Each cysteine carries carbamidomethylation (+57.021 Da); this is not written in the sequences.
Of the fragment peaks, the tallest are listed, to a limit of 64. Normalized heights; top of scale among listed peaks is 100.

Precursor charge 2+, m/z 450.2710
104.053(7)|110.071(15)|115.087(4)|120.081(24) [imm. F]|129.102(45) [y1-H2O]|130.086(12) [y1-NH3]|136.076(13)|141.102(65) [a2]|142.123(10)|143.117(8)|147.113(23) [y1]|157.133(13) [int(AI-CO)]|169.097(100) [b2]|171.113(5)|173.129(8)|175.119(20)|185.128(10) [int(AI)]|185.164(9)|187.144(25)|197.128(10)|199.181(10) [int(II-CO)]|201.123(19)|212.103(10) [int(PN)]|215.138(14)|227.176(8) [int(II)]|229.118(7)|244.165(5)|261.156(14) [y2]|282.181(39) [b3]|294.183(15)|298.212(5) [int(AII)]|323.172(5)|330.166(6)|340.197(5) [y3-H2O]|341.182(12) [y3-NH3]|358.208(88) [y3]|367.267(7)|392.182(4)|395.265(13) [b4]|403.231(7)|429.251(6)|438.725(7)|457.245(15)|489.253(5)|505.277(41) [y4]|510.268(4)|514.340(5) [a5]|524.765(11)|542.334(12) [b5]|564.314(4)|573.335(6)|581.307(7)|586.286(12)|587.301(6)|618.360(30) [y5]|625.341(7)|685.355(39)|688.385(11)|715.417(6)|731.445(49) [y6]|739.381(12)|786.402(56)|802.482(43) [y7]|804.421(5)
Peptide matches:
* PAIIFPNK - 99%
Formula: C44H70N10O10; Monoisotopic mass: 898.5276 Da; Precursor mass error: -0.2 ppm; Intensity explained: 61%; Bond coverage: 7 of 7; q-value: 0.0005; Residues whose order the peaks leave open: none

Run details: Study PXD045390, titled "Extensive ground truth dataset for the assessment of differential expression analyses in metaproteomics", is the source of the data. The digesting enzyme was trypsin. How were the spectra acquired? On Orbitrap Exploris 480, using HCD.